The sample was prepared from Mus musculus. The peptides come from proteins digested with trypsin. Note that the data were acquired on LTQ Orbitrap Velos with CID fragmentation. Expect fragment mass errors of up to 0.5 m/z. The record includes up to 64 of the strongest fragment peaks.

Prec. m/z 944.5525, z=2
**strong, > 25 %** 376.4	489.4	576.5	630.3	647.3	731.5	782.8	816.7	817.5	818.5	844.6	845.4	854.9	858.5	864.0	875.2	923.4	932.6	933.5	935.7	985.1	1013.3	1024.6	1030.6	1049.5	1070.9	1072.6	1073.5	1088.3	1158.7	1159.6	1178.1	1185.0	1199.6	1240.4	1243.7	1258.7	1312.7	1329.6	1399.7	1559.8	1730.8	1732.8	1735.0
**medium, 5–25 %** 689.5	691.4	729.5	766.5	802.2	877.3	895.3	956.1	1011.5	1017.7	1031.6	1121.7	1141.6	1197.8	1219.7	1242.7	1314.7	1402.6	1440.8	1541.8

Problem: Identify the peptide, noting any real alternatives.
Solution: [TMT6plex]-VTEAVEC[Nethylmaleimide]LLSLK[TMT6plex], probability 99%

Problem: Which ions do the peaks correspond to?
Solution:
ion	m/z
y1	376.4
y2	489.4
y3	576.5
y4	689.5
y6	1030.6
y7	1159.6
y8	1258.7
y9	1329.6
y11	1559.8
b4	630.3
b5	729.5
b6	858.5
b8	1199.6
b9	1312.7
b10	1399.7
y7-H2O	1141.6
y10-H2O	1440.8
y11-H2O	1541.8
prec-H2O 2+	935.7
y6 isotope	1031.6